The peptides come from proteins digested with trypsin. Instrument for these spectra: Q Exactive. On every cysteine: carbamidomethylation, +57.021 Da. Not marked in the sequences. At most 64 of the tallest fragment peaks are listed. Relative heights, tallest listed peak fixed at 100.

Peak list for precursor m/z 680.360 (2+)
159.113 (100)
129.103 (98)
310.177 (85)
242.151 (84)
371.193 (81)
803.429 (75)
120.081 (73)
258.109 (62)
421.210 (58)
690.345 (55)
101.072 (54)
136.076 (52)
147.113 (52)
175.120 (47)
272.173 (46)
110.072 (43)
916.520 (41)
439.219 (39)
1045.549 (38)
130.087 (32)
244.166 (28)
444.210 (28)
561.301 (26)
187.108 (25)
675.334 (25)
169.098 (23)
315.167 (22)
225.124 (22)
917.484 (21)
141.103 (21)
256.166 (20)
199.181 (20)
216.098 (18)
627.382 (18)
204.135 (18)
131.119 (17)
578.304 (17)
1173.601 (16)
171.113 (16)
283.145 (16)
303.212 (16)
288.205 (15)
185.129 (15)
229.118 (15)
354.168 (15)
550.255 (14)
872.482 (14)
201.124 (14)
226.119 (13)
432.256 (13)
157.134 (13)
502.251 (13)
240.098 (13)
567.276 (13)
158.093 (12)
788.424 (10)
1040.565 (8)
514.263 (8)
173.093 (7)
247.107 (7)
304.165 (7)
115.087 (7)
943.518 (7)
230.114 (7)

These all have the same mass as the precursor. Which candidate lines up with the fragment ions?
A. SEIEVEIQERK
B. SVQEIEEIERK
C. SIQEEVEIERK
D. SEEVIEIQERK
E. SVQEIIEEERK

Result: E, SVQEIIEEERK.

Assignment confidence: very strong, 99%
Peak labels:
  101.072 Q immonium
  129.103 y1-H2O+
  130.087 y1-NH3+
  147.113 y1+
  159.113 a2+
  169.098 b2-H2O+
  187.108 b2+
  303.212 y2+
  315.167 b3+
  371.193 internal QEI
  432.256 y3+
  444.210 b4+
  561.301 y4+
  578.304 y9-H2O++
  690.345 y5+
  803.429 y6+
  916.520 y7+
  1045.549 y8+
  1173.601 y9+